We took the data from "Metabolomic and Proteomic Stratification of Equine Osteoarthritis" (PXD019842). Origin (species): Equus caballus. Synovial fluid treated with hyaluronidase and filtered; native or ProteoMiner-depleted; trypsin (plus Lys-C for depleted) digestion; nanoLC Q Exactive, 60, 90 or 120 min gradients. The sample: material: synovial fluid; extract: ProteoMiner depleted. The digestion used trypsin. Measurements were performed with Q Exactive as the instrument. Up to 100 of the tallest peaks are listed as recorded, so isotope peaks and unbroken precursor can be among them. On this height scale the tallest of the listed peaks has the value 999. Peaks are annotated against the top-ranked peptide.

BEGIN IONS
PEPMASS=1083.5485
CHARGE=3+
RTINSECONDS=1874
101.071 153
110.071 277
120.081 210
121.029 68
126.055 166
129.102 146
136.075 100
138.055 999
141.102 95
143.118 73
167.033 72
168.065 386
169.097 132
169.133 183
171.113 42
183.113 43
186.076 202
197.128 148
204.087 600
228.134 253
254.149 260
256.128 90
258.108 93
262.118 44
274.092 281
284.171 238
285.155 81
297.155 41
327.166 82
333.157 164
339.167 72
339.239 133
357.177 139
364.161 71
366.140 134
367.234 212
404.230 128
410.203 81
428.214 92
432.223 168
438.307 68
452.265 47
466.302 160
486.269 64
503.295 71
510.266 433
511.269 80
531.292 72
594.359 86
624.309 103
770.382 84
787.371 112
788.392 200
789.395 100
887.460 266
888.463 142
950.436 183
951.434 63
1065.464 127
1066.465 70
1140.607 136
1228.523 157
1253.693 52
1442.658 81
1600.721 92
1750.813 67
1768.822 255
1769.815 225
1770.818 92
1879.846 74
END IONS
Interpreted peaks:
284.17: y2 +HK
510.27: y4 +PE
624.31: y5 +N
787.37: y6 +Y
950.44: y7 +Y
1065.46: y8 +D
1228.52: y9 +Y
1442.66: y11 +TL
1600.72: y13 +SA
1768.82: y15 +PA
432.22: b5
531.29: b6 +V
788.39: b8 +QE
887.46: b9 +V
1140.61: b12 +PVG
1253.69: b13 +L
1750.81: y15-H2O
1879.85: y16-NH3
770.38: b8-H2O
129.10: a2
404.23: a5
503.30: a6
228.13: int GAV
254.15: int PVG
256.13: int PAS
262.12: int GFG
297.16: int QPA
327.17: int PASA
333.16: int GFGA
339.17: int VQE-H2O
357.18: int VQE
364.16: int PEH
367.23: int PVGL
428.21: int AVQE
466.30: int PVGLV
594.36: int PVGLVQ
101.07: Imm-Q
110.07: Imm-H
120.08: Imm-F
136.08: Imm-Y
511.27: y4 isotope
789.40: b8 isotope
888.46: b9 isotope
951.43: y7 isotope
1066.47: y8 isotope
1769.82: y15 isotope
1770.82: y15 2nd isotope
Best match: VGFGAVQEVPVGLVQPASATLYDYYNPEHK
Estimated probability: 0.99
Modified residues: none | Mass error: +1.4 ppm | Cleavages seen: 16 of 29 | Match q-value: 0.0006 | Organism: Equus caballus | Observed mass: 3247.624 Da | Cleavage: one end was not made by the enzyme | Order not shown by the fragments: V1-A5, Q7-E8, P10-G12, V14-Q15, P16-A17, S18-A19, T20-L21, P27-E28, H29-K30